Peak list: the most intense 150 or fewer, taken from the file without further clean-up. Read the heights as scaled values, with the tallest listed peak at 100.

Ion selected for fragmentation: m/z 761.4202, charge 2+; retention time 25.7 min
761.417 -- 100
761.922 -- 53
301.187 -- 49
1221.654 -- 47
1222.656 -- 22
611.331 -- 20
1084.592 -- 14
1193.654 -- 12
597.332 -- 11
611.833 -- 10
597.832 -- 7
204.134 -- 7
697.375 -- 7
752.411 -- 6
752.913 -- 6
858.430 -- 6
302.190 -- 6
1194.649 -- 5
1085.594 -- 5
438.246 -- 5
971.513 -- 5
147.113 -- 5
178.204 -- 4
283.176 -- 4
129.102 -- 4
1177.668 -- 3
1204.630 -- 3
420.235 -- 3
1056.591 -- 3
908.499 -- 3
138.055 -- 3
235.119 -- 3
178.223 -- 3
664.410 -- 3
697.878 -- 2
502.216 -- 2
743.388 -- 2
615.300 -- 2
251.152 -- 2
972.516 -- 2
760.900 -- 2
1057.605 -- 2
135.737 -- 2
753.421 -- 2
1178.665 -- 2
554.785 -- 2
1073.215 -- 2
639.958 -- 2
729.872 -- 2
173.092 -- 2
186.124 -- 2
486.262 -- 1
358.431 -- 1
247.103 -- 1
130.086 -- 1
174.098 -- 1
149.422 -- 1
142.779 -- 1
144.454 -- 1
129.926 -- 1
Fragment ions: 147.11 -> y1 +K, 204.13 -> y2 +G, 301.19 -> y3 +P, 438.25 -> y4 +H, 664.41 -> y6 +IL, 502.22 -> b4, 858.43 -> b7 +KVE, 971.51 -> b8 +I, 486.26 -> b8^2+, 1084.59 -> b9 +L, 1221.65 -> b10 +H, 611.33 -> b10^2+, 129.10 -> y1-H2O, 130.09 -> y1-NH3, 186.12 -> y2-H2O, 283.18 -> y3-H2O, 420.24 -> y4-H2O, 1204.63 -> b10-NH3, 1193.65 -> a10, 752.41 -> precursor-H2O^2+, 761.42 -> precursor^2+, 235.12 -> HP internal, 251.15 -> LH internal, 302.19 -> y3 13C, 611.83 -> b10^2+ 13C, 752.91 -> precursor-H2O^2+ 13C, 753.42 -> precursor-H2O^2+ 13C2, 761.92 -> precursor^2+ 13C, 972.52 -> b8 13C, 1085.59 -> b9 13C, 1194.65 -> a10 13C, 1222.66 -> b10 13C
Top hit: C(cam)ANRKVEILHPGK - very strong, 99%
Molecular formula: C65H112N22O18S | Share of listed intensity explained: 85% | Stretches of unproven order: C1-R4, K5-E7

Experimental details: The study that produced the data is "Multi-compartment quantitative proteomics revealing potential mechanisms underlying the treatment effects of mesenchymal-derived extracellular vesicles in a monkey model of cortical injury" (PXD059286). The sample was sourced from Macaca mulatta. Sample conditions: material: depleted plasma; health: cortical injury of primary motor cortex; time: 14 days after injury (before second infusion). Protease for the digest: trypsin. Instrument: Orbitrap Fusion Lumos; fragmentation: HCD.